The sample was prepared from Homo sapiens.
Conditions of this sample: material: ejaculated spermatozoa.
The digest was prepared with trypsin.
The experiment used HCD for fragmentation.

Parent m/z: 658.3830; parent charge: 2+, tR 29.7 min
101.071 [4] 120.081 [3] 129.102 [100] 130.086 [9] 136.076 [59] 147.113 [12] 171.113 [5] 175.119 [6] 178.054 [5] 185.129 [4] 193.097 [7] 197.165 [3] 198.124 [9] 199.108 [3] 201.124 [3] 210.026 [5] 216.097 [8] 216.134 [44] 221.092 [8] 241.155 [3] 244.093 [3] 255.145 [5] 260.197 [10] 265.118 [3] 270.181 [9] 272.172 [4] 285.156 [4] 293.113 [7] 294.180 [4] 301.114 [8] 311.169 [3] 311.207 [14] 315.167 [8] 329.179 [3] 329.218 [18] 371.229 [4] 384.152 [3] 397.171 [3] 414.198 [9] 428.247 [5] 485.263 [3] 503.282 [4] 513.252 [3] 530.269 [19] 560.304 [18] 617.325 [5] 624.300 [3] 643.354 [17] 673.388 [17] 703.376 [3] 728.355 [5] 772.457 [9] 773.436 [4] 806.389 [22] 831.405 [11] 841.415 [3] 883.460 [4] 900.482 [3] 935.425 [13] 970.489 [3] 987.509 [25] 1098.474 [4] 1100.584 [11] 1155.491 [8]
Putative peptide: SKISQVLGNEIK
Conf.: 99%
Monoisotopic mass: 1314.7507 Da
Intensity explained: 50%
Bonds covered: 8 of 11
From protein: Tumor protein p53-inducible protein 11 (TP53I11, O14683)
Measured neutral mass: 1314.751 Da
Explained peaks: 101.071 imm. Q; 129.102 y(1)-H2O; 130.086 y(1)-NH3; 147.113 y(1); 198.124 b(2)-H2O; 199.108 b(2)-NH3; 216.134 b(2); 260.197 y(2); 270.181 internal-VLG; 285.156 internal-LGN; 301.114 internal-GNE; 311.169 internal-ISQ-H2O; 311.207 b(3)-H2O; 315.167 internal-SQV; 329.179 internal-ISQ; 329.218 b(3); 371.229 y(3)-H2O; 414.198 internal-LGNE; 503.282 y(4); 560.304 y(5); 673.388 y(6); 772.457 y(7)